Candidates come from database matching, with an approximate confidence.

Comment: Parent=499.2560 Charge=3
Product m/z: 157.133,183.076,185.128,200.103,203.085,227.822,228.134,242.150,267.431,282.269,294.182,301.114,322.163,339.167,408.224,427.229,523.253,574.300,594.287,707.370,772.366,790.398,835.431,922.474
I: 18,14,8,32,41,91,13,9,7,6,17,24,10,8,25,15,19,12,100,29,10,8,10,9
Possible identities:
  AQLNFSGAIADNFK (50%)
  AQINFSGAIADNFK (50%)
Measured neutral mass: 1494.746 Da
Ions assigned under the best match:
y2 294.182
y3 408.224
y4 523.253
y5 594.287
y6 707.370
y8 835.431
y9 922.474
b2 200.103
b4 427.229
b5 574.300
b2-NH3 183.076
b8-NH3 772.366
int AI-CO 157.133
int AI 185.128
int LN 228.134
int QL 242.150
int ADN 301.114

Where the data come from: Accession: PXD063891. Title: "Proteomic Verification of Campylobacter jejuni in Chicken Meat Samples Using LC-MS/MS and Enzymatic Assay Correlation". Organism of origin: Campylobacter jejuni. Experimental condition: material: bacterial colonies isolated from retail chicken meat; medium: selective agar, microaerobic, 37 °C; extract: whole-cell lysate, in-gel trypsin digest. Digestion was done with trypsin. Instrument used: Orbitrap Exploris 240.